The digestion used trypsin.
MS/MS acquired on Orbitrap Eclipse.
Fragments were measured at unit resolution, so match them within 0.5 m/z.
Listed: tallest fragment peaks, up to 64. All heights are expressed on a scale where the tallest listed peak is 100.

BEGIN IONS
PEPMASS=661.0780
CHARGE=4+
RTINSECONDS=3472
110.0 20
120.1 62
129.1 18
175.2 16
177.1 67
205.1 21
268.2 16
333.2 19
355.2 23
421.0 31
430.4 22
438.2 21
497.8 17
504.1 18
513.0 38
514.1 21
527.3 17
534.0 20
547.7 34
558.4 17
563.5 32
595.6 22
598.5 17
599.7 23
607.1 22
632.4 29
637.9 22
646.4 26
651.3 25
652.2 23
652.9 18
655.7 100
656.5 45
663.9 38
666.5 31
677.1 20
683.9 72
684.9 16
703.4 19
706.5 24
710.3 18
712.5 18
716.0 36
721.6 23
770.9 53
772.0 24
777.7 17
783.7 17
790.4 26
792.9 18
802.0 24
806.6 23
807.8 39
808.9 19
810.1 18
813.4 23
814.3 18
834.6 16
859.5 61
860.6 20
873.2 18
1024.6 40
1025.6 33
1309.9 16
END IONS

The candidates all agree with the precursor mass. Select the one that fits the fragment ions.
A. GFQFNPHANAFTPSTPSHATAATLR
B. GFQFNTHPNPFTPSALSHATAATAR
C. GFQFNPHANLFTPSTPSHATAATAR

Choice A, GFQFNPHANAFTPSTPSHATAATLR. Matched ions (b and y): 17 for A, 8 for B and 9 for C.

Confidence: 99%
Identified fragments: immonium H (110.0), immonium F (120.1), y1 (175.2), a2 (177.1), b2 (205.1), b3 (333.2), y8(2+) (421.0), y10(2+) (513.0), y11(2+) (563.5), y12(2+) (607.1), y6 (632.4), y19(3+) (651.3), y13(2+) (655.7), y7 (703.4), y21(3+) (721.6), y23(3+) (813.4), y10 (1024.6), y10 13C (1025.6), y13 (1309.9)